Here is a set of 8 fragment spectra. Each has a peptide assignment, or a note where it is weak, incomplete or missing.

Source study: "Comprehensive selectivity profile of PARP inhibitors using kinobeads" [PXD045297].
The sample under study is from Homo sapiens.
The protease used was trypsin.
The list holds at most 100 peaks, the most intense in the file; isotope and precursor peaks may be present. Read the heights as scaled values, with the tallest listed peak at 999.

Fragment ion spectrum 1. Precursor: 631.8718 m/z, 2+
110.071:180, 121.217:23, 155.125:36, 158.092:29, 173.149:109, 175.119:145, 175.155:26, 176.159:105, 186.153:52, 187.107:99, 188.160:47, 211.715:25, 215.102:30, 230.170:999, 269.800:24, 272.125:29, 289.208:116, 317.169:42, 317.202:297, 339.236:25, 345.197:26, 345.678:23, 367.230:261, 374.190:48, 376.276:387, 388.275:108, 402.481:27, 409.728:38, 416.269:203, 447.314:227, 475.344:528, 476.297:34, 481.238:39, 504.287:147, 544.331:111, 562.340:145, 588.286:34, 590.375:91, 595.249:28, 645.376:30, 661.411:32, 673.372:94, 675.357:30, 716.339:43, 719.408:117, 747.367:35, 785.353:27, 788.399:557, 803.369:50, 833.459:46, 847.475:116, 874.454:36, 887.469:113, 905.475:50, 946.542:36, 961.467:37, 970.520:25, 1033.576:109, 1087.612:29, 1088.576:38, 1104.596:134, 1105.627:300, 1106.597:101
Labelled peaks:
DV-CO internal	187.11
DV internal	215.10
cleaved tag	230.17
a1	289.21
b1	317.20
y1	376.28
a2	388.28
b2	416.27
y2	475.34
b3	544.33
y3	590.38
a4	645.38
b4	673.37
y4	719.41
b5	788.40
y5	847.48
b6	887.47
y6	946.54
Proposed peptide: (tmt)-SVQEDVK(tmt)
Est. probability: 0.99
PTMs: a TMT 6/10/11-plex tag on the N-terminus and a TMT 6/10/11-plex tag on K7; Specificity: one end was not made by the enzyme

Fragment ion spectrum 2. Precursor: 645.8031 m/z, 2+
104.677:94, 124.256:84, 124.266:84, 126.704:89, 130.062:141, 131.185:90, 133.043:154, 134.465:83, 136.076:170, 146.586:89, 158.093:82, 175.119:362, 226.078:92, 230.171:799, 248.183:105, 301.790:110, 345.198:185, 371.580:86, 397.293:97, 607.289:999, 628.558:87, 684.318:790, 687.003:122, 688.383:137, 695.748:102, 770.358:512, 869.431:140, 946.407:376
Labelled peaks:
imm C(cam)	133.04
imm Y	136.08
y1-NH3	158.09
y1	175.12
cleaved tag	230.17
b1	345.20
b3	607.29
y5	684.32
b4	770.36
b5	869.43
y7	946.41
Proposed peptide: (tmt)-DFDYVC(cam)SR
Est. probability: 0.98
PTMs: a TMT 6/10/11-plex tag on the N-terminus and carbamidomethylation on C6; Specificity: one end was not made by the enzyme

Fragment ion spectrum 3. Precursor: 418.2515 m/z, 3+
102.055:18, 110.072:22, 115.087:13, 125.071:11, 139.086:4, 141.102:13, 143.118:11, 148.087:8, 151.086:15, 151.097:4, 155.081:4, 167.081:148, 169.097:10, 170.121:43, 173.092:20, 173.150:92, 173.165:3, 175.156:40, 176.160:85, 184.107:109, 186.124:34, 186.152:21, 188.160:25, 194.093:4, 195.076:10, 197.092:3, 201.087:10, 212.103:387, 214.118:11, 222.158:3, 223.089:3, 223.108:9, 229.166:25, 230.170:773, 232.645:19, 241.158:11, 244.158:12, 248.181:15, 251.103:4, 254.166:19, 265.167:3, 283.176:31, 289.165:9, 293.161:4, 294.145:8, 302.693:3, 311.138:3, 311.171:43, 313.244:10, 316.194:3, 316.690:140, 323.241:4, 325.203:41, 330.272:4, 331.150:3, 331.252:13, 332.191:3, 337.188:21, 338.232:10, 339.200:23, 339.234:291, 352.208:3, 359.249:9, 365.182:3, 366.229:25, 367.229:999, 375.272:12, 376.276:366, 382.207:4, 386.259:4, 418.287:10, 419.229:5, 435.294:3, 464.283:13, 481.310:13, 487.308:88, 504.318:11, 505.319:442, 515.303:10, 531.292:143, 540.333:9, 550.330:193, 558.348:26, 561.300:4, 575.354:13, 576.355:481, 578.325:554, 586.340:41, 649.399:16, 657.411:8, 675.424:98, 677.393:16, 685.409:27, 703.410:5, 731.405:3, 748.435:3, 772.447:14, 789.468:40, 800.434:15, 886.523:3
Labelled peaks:
imm E	102.06
imm H	110.07
AE-CO internal	173.09
PN-CO internal	184.11
NV-CO internal	186.12
AE internal	201.09
PN internal	212.10
NV internal	214.12
cleaved tag	230.17
b2^2+	232.65
y2-H2O^2+	244.16
PNV internal	311.17
b4^2+	339.20
a1	339.23
y1-NH3	359.25
b1	367.23
y1	376.28
PNVA internal	382.21
b2	464.28
y2-H2O	487.31
y2	505.32
a3	550.33
y3-H2O	558.35
b3-NH3	561.30
y3	576.36
b3	578.33
a4	649.40
y4-H2O	657.41
y4	675.42
b4	677.39
b5-NH3	731.41
b5	748.44
y5-NH3	772.45
y5	789.47
y6	886.52
Proposed peptide: (tmt)-HPNVAEK(tmt)
Est. probability: 0.99
PTMs: a TMT 6/10/11-plex tag on the N-terminus and a TMT 6/10/11-plex tag on K7; Specificity: one end was not made by the enzyme

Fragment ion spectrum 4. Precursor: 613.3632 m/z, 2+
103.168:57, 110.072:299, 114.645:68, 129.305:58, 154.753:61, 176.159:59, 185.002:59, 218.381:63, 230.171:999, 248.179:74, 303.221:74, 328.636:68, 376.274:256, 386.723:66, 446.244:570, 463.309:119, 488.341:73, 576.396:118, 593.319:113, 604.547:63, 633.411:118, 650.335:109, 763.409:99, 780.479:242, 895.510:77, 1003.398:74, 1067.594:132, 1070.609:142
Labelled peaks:
cleaved tag	230.17
a1	303.22
y1	376.27
b2	446.24
y2	463.31
y3	576.40
b3	593.32
y4	633.41
b4	650.34
b5	763.41
y5	780.48
y6	895.51
Proposed peptide: (tmt)-TDFGLSK(tmt)
Est. probability: 0.99
PTMs: a TMT 6/10/11-plex tag on the N-terminus and a TMT 6/10/11-plex tag on K7; Specificity: one end was not made by the enzyme

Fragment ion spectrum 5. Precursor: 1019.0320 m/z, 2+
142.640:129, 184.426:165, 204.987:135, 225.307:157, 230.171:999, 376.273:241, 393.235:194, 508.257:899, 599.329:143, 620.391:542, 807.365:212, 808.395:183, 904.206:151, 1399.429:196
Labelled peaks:
cleaved tag	230.17
y1	376.27
b1	393.24
b2	508.26
y3	620.39
b5	807.37
Proposed peptide: (tmt)-YDPSDEPIAEAPFK(tmt)
Est. probability: 0.90
PTMs: a TMT 6/10/11-plex tag on the N-terminus and a TMT 6/10/11-plex tag on K14; Specificity: one end was not made by the enzyme

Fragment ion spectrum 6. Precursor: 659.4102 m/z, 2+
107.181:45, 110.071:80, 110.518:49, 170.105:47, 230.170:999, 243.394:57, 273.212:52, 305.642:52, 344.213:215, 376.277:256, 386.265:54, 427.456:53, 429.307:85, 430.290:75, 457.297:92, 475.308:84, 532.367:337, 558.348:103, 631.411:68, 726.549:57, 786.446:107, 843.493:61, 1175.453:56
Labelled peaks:
cleaved tag	230.17
b1	344.21
y1	376.28
a2	429.31
b2	457.30
y3	532.37
b3	558.35
b5	786.45
b6	843.49
Proposed peptide: (tmt)-NLTLDGVK(tmt)
Est. probability: 0.99
PTMs: a TMT 6/10/11-plex tag on the N-terminus and a TMT 6/10/11-plex tag on K8; Specificity: one end was not made by the enzyme

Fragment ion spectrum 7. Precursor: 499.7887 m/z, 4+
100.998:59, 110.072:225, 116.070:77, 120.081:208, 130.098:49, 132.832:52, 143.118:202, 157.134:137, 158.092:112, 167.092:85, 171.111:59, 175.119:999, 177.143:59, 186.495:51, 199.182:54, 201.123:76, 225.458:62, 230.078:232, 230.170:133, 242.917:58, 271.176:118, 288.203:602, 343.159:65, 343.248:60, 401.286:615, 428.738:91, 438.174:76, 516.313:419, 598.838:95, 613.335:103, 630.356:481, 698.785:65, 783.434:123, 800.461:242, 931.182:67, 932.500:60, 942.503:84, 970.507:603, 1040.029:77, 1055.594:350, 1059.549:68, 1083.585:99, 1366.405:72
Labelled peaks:
imm H	110.07
imm F	120.08
IG-CO internal	143.12
y1-NH3	158.09
IG internal	171.11
y1	175.12
ND internal	230.08
cleaved tag	230.17
y2-NH3	271.18
y2	288.20
IND internal	343.16
y3	401.29
b4^2+	428.74
H(cam)EN internal	438.17
y4	516.31
b7^2+	598.84
y5-NH3	613.34
y5	630.36
y7-NH3	783.43
y7	800.46
a5	942.50
b5	970.51
a6	1055.59
b6	1083.59
Proposed peptide: (tmt)-FRH(cam)ENIIGINDIIR
Est. probability: 0.70

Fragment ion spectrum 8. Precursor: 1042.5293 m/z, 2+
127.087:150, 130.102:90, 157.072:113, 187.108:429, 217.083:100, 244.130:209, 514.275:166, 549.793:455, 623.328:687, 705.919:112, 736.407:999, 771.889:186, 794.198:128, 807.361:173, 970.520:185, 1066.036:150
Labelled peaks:
y2	187.11
SE internal	217.08
y3	244.13
b3	623.33
b4	736.41
b12^2+	771.89
b6	970.52
Proposed peptide: (tmt)-YTELPHGAISEDQAVGPA
Est. probability: 0.90
PTMs: a TMT 6/10/11-plex tag on the N-terminus; Specificity: one end was not made by the enzyme